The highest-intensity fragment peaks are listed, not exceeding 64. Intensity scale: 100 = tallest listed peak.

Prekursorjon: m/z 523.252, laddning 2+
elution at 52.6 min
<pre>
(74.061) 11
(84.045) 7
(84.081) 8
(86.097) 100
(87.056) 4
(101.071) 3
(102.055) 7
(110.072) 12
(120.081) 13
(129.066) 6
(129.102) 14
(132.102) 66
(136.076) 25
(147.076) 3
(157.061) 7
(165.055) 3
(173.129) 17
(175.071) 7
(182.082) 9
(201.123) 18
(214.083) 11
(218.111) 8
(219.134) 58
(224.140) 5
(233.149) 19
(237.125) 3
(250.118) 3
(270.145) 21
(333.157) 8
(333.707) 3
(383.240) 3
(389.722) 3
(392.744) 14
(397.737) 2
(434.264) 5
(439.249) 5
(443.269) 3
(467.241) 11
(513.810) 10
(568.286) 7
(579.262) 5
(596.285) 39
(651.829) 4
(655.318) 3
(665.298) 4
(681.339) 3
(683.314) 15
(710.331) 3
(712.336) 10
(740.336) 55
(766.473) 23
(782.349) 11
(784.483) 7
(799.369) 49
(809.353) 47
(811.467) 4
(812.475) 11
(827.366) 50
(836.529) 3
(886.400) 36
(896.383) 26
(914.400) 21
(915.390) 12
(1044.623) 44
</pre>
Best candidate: RFYESGSSL
Probability: 99%
Monoisotopic mass: 1044.4876 Da
Cleavages seen: 6 of 8
Source protein: Highly divergent homeobox (HDX, Q7Z353)
Location: 325-333
Species: Homo sapiens
Measured neutral mass: 1044.489 Da
Ions assigned:
<pre>
(74.061) 11 = n/a
(84.045) 7 = immonium E-H2O
(84.081) 8 = n/a
(86.097) 100 = immonium L/I
(87.056) 4 = n/a
(101.071) 3 = n/a
(102.055) 7 = immonium E
(110.072) 12 = n/a
(120.081) 13 = immonium F
(129.066) 6 = n/a
(129.102) 14 = n/a
(132.102) 66 = y1
(136.076) 25 = immonium Y
(147.076) 3 = internal SS-CO
(157.061) 7 = internal SS-H2O
(165.055) 3 = n/a
(173.129) 17 = n/a
(175.071) 7 = internal SS
(182.082) 9 = n/a
(201.123) 18 = y2-H2O
(214.083) 11 = n/a
(218.111) 8 = n/a
(219.134) 58 = y2
(224.140) 5 = n/a
(233.149) 19 = n/a
(237.125) 3 = n/a
(250.118) 3 = n/a
(270.145) 21 = n/a
(333.157) 8 = b5-H2O++
(333.707) 3 = n/a
(383.240) 3 = n/a
(389.722) 3 = n/a
(392.744) 14 = n/a
(397.737) 2 = n/a
(434.264) 5 = n/a
(439.249) 5 = a3
(443.269) 3 = n/a
(467.241) 11 = b3
(513.810) 10 = n/a
(568.286) 7 = a4
(579.262) 5 = y6
(596.285) 39 = b4
(651.829) 4 = n/a
(655.318) 3 = a5
(665.298) 4 = b5-H2O
(681.339) 3 = n/a
(683.314) 15 = b5
(710.331) 3 = n/a
(712.336) 10 = a6
(740.336) 55 = b6
(766.473) 23 = n/a
(782.349) 11 = n/a
(784.483) 7 = n/a
(799.369) 49 = a7
(809.353) 47 = b7-H2O
(811.467) 4 = n/a
(812.475) 11 = n/a
(827.366) 50 = b7
(836.529) 3 = n/a
(886.400) 36 = a8
(896.383) 26 = b8-H2O
(914.400) 21 = b8
(915.390) 12 = n/a
(1044.623) 44 = n/a
</pre>

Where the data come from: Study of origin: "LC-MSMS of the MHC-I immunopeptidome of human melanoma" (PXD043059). The sample comes from Homo sapiens. Conditions of this sample: extract: MHC class I immunoprecipitated peptides. Undigested sample; no protease applied. Spectrometer: orbitrap.